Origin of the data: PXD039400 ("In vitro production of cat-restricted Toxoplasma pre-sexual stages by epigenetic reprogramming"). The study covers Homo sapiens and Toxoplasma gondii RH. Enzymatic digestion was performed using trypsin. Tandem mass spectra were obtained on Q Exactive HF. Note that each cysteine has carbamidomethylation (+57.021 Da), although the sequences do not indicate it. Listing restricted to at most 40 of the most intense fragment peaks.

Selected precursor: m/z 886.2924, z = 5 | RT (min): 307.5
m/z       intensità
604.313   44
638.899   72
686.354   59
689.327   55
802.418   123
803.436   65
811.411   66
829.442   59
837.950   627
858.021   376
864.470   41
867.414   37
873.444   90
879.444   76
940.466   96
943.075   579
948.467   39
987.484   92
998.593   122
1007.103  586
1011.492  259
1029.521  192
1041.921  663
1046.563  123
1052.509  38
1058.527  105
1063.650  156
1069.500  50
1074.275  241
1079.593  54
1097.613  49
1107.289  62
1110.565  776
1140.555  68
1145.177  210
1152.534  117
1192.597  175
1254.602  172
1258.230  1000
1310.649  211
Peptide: LAEATM[Oxidation]HLQVPPPPVESVPEYIQIGPVLEHRPLLTASLLR
P(correct): 0.90
Mods: oxidation on M6 | Error: +3.8 ppm | Share of listed intensity explained: 65% | Organism: Toxoplasma gondii | Order taken from the database: L1-Q9, P13-V18, P19-E20, I24-G25, P26-E29, H30-R40
Peak annotations: y11++ = 638.899; y15++ = 858.021; y17++ +IG = 943.075; y18++ +Q = 1007.103; y19++ +I = 1063.650; y20++ +Y = 1145.177; y22++ +PE = 1258.230; y28+++ = 1041.921; y29+++ +P = 1074.275; b9 = 1011.492; b10 +V = 1110.565; b11++ +P = 604.313; y18-NH3++ = 998.593; b10-CH4SO = 1046.563